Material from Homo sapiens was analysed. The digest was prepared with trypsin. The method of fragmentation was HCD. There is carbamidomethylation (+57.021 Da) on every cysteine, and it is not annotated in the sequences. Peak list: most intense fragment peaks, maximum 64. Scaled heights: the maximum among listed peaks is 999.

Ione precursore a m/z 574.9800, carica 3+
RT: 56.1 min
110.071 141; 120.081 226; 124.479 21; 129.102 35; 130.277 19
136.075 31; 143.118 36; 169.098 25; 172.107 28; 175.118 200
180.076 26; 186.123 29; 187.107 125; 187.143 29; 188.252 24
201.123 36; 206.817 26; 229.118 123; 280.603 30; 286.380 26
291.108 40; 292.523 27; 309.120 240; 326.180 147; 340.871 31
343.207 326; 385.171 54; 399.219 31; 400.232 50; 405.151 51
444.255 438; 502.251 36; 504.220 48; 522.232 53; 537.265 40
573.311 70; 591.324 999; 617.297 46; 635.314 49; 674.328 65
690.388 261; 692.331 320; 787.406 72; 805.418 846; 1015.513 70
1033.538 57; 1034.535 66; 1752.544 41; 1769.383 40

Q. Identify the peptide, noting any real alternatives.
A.
1. [Acetyl]-HENVIGLLDVFTPAR, probability 0.99

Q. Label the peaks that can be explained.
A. 591.324 is y_5, 805.418 is b_7, 444.255 is y_4, 343.207 is y_3, 692.331 is b_6, 690.388 is y_6, 309.120 is b_2, 120.081 is F immonium, 175.118 is y_1, 326.180 is y_3-NH3, 110.071 is H immonium, 229.118 is int LD, 787.406 is b_7-H2O, 573.311 is y_5-H2O, 1015.513 is b_9-H2O, 674.328 is b_6-H2O, 522.232 is b_4, 405.151 is b_3-H2O, 635.314 is b_5, 504.220 is b_4-H2O, 617.297 is b_5-H2O, 291.108 is b_2-H2O, 201.123 is int LD-CO, 172.107 is y_3++, 180.076 is b_1, 169.098 is int PA

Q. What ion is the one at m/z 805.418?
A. m/z 805.418 is identified as b_7, representing the first 7 residues (HENVIGL), charge 1+.